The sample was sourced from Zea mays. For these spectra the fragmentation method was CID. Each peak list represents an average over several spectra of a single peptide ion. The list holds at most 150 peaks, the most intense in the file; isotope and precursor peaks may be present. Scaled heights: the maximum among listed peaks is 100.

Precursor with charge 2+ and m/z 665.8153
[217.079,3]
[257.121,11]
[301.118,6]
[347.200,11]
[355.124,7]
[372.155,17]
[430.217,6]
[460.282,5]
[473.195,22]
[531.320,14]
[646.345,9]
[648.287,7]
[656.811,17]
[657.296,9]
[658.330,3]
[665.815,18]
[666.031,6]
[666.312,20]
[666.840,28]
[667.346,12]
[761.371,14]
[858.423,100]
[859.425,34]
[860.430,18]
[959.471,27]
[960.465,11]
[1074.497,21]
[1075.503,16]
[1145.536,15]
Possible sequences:
#1 ANADTPDDALTAR (prob. 0.99)
Modified residues: none | Intensity explained: 79% | Bond coverage: 9 of 12 | From protein: Pyruvate, phosphate dikinase 1, chloroplastic (PPDK1, P11155) | Residues: 612-624 | Residues the ladder does not order: A1-N2, T11-R13
Matched peaks: 858.423 y8, 859.425 y8 13C, 959.471 y9, 473.195 b5, 1074.497 y10, 666.312 p(2+) 13C, 860.430 y8 13C2, 665.815 p(2+), 1075.503 y10 13C, 1145.536 y11, 761.371 y7, 531.320 y5, 347.200 y3, 257.121 b3, 960.465 y9 13C, 646.345 y6, 657.296 p-NH3(2+), 355.124 b4-NH3, 460.282 y4, 217.079 internal-DT